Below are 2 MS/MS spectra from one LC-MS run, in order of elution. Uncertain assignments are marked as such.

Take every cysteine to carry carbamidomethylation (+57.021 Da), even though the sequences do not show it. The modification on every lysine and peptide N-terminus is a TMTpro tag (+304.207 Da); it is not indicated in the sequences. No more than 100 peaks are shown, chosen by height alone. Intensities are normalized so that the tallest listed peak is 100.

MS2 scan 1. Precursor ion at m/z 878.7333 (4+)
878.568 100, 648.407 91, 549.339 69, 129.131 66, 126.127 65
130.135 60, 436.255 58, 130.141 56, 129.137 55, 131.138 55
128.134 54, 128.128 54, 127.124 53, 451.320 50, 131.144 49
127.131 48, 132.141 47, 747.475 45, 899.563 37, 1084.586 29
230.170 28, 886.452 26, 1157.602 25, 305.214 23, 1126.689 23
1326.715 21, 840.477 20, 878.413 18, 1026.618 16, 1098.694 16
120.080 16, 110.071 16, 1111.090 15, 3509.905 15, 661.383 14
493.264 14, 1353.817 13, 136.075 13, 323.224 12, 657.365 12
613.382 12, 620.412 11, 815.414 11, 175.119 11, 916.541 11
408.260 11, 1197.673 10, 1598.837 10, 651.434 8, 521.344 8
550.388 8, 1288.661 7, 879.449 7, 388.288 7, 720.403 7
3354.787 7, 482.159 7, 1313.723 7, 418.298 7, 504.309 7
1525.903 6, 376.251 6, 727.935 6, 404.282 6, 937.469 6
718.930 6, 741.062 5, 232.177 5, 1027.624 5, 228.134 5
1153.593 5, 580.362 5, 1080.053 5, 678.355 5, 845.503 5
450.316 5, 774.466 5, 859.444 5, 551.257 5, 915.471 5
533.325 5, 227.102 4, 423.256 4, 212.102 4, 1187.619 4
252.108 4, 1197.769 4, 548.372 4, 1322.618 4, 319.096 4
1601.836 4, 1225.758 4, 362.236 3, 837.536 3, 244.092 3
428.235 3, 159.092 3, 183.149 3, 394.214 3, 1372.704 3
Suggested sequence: RPLIDQVVQTALSETQDPEEVSVTVK, carrying a sodium ion in place of a proton (+21.982 Da) at an undetermined site
ID confidence: 90%
Ions assigned: tag reporter (129.131) | tag reporter (126.127) | tag reporter (130.135) | tag reporter (130.141) | tag reporter (129.137) | tag reporter (131.138) | tag reporter (128.134) | tag reporter (128.128) | tag reporter (127.124) | y1 (451.320) | tag reporter (131.144) | tag reporter (127.131) | tag reporter (132.141) | b5 (899.563) | cleaved tag (305.214) | b7 (1126.689) | a7 (1098.694) | b9 (1353.817) | y9(2+) (657.365) | b8(2+) (613.382) | y3 (651.434) | y2 (550.388) | b20(2+) (1288.661) | y9 (1313.723) | b11 (1525.903) | b10(2+) (727.935) | y14(2+) (937.469) | b10-H2O(2+) (718.930) | y17(2+) (1080.053) | y7(2+) (533.325) | a8 (1197.769) | b8 (1225.758) | y5 (837.536) | b22-H2O(2+) (1372.704)

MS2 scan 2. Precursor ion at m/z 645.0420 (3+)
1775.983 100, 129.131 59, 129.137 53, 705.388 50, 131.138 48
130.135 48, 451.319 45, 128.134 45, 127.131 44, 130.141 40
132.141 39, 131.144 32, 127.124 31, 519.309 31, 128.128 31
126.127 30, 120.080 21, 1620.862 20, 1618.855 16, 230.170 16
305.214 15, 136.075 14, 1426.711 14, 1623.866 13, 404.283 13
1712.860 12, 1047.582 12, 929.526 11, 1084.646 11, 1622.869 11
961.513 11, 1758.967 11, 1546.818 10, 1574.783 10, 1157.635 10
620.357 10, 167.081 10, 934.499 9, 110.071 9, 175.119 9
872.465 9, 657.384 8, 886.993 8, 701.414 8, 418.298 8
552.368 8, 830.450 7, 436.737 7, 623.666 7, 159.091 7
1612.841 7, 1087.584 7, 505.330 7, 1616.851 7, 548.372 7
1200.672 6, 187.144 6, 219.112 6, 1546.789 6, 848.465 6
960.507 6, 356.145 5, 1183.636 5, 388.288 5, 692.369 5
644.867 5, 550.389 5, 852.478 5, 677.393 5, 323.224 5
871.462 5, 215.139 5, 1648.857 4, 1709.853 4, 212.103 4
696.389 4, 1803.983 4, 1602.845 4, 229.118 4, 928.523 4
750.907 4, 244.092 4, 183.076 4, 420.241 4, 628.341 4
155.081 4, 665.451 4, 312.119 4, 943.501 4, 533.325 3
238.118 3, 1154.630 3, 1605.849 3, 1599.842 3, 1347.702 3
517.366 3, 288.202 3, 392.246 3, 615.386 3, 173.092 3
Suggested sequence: SLDLDSIIAEVK with a sodium ion in place of a proton (+21.982 Da); the site is not settled
ID confidence: 40%
Ions assigned: tag reporter (129.131) | tag reporter (129.137) | tag reporter (131.138) | tag reporter (130.135) | y1 (451.319) | tag reporter (128.134) | tag reporter (127.131) | tag reporter (130.141) | tag reporter (132.141) | tag reporter (131.144) | tag reporter (127.124) | tag reporter (128.128) | tag reporter (126.127) | cleaved tag (305.214) | b3 (620.357) | y9(2+) (657.384) | y3 (701.414) | b5-H2O (830.450) | b2 (505.330) | y8 (1200.672) | b5 (848.465) | y2 (550.389) | b1 (392.246)

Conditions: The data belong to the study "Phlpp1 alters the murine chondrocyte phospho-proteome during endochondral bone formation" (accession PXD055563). The specimen is from Mus musculus. The sample: material: chondrocytes; extract: total protein (unenriched); fraction: 06. Digest: trypsin. Mass spectrometer: Orbitrap Fusion Lumos.